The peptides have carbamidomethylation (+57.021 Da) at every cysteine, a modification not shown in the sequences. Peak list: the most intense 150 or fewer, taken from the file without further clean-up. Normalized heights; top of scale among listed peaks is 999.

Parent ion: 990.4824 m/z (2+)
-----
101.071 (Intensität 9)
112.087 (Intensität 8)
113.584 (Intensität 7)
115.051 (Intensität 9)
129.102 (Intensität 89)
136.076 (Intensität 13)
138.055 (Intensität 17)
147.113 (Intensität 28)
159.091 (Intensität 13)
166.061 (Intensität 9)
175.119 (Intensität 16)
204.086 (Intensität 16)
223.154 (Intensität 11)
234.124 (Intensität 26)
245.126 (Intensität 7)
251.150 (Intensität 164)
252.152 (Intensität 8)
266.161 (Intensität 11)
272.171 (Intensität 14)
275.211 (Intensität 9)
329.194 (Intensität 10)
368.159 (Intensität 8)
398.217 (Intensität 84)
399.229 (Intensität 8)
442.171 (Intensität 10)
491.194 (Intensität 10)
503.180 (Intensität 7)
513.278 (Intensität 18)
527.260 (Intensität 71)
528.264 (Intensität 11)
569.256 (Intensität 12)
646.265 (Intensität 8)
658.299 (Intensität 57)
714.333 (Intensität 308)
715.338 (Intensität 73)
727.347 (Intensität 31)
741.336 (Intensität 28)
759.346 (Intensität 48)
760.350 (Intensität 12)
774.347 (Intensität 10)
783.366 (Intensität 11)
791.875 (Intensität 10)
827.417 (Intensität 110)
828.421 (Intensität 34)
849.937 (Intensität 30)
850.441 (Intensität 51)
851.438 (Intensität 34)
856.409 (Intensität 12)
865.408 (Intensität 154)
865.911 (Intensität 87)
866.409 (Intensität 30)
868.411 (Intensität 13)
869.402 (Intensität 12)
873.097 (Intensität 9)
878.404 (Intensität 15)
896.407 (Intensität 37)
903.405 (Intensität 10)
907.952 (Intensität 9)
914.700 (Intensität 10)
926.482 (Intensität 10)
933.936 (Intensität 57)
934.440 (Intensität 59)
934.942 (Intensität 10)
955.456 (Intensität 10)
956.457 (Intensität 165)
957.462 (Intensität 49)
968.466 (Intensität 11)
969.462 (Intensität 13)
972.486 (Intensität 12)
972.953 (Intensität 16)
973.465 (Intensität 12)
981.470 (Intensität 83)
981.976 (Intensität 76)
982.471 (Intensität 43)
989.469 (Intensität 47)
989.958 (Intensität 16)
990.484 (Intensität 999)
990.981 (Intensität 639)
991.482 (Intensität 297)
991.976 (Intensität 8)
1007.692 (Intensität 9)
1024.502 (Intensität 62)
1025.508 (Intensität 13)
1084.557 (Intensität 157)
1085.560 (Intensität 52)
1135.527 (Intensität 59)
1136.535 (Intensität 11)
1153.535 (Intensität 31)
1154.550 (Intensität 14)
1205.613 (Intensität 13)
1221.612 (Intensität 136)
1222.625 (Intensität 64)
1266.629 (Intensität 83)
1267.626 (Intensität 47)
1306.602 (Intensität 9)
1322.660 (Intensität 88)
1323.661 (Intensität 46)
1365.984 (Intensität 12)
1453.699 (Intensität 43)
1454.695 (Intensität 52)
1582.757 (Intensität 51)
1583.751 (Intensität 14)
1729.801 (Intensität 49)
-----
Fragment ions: 101.071 is immonium Q | 112.087 is immonium R-NH3 | 175.119 is y1 | 223.154 is a2 | 251.150 is b2 | 252.152 is b2 iso1 | 266.161 is int HK | 272.171 is y2 | 329.194 is y3 | 398.217 is b3 | 527.260 is b4 | 528.264 is b4 iso1 | 658.299 is b5 | 714.333 is y6 | 715.338 is y6 iso1 | 727.347 is y12^2 | 741.336 is b6-H2O | 759.346 is b6 | 760.350 is b6 iso1 | 783.366 is y13-NH3^2 | 791.875 is y13^2 | 827.417 is y7 | 828.421 is y7 iso1 | 856.409 is y14-H2O^2 | 865.408 is y14^2 | 865.911 is y14^2 iso1 | 866.409 is y14^2 iso2 | 868.411 is a7 | 878.404 is b7-H2O | 896.407 is b7 | 933.936 is y15^2 | 934.440 is y15^2 iso1 | 934.942 is y15^2 iso2 | 956.457 is y8 | 957.462 is y8 iso1 | 981.470 is parent-H2O^2 | 981.976 is parent-H2O^2 iso1 | 982.471 is parent-H2O^2 iso2 | 990.484 is parent^2 | 990.981 is parent^2 iso1 | 991.482 is parent^2 iso2 | 991.976 is parent^2 iso3 | 1024.502 is b8 | 1025.508 is b8 iso1 | 1084.557 is y9 | 1085.560 is y9 iso1 | 1135.527 is b9-H2O | 1136.535 is b9-H2O iso1 | 1153.535 is b9 | 1221.612 is y10 | 1222.625 is y10 iso1 | 1266.629 is b10 | 1267.626 is b10 iso1 | 1322.660 is y11 | 1323.661 is y11 iso1 | 1453.699 is y12 | 1454.695 is y12 iso1 | 1582.757 is y13 | 1583.751 is y13 iso1 | 1729.801 is y14
Rank 1: LHFEMTHKEIPCQGPR, 99%
Mods: only the fixed ones
Molecular formula: C86H134N26O24S2
Calculated mass: 1978.9506 Da
Precursor error: -0.2 ppm
Intensity explained: 88%
Backbone bonds with an ion: 13 of 15
Measured neutral mass: 1978.950 Da

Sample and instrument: The origin of the sample is Homo sapiens. Proteins were proteolysed with trypsin. The technique used to fragment the peptides was HCD.